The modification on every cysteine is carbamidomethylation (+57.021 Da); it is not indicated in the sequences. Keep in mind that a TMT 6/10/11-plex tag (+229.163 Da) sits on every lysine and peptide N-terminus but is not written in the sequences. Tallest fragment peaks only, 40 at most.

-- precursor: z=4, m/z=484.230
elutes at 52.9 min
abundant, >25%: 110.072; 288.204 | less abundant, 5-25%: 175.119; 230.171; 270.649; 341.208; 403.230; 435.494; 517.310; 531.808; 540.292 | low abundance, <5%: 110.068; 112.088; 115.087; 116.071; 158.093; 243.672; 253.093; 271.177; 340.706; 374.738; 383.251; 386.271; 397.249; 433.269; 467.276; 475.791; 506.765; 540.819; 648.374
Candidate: RQPS(ph)IAS(ph)QHHDIR
How sure: 0.99
Formula: C72[13C]4H127N26[15N]O28P2
Monoisotopic mass: 1932.8924 Da
Bond coverage: 5 of 12
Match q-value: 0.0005
From protein: ATPase, Ca++ transporting, plasma membrane 1 (Atp2b1, A0A1W2P772)
Species: Mus musculus
Precursor neutral mass: 1932.891 Da
Order not shown by the fragments: Q2-H9
Peak identities: 175.119 is y1, 288.204 is y2, 403.230 is y3, 540.292 is y4, 270.649 is y4++, 386.271 is b1, 158.093 is y1-NH3, 271.177 is y2-NH3, 340.706 is b4-H3PO4++, 397.249 is b5-H3PO4++, 253.093 is HD internal, 110.072 is imm. H, 112.088 is imm. R-NH3, 230.171 is intact tag

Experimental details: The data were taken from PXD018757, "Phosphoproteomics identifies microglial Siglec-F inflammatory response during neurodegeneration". Material from Mus musculus was analysed. Recorded for this sample: method: TMT labelled, phosphopeptide enrichment, LC-MS/MS. Proteins were cut into peptides with trypsin. Fragmented by HCD.